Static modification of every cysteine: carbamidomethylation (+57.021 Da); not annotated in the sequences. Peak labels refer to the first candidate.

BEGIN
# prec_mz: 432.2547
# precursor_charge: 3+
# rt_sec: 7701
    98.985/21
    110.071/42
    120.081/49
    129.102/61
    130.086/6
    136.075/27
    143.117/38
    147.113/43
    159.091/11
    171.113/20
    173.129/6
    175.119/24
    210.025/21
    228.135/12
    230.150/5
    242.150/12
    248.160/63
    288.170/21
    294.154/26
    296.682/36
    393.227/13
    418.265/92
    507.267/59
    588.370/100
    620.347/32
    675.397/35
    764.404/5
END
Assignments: 147.113: y1 +K, 248.160: y2 +T, 418.265: y4 +GL, 588.370: y6 +GI, 675.397: y7 +S, 294.154: b3 +GVH, 393.227: b4 +V, 507.267: b5 +N, 620.347: b6 +L, 764.404: b8 +SG, 130.086: y1-NH3, 230.150: y2-H2O, 129.102: a2, 143.117: int GI-CO, 171.113: int GI, 228.135: int NL, 110.071: imm H
Interpretation: GVHVNLSGIGLTK
How sure: 99%
Molecular formula: C57H99N17O17; Calculated monoisotopic mass: 1293.7405 Da; Matched intensity: 74%; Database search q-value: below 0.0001; Protein: Iron(III) iron ABC transporter, periplasmic iron-binding protein (fbpA, Q88CI5); Precursor neutral mass: 1293.742 Da

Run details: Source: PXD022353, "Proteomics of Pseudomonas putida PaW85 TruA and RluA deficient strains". Material from Pseudomonas putida KT2440 was analysed. Sample details: strain: PaW85 (KT2440 isogenic); material: whole cells; genotype: rluA deletion; medium: M9 glucose + casamino acids; time: mid-log phase. Digested with trypsin. Spectrometer: LTQ Orbitrap XL.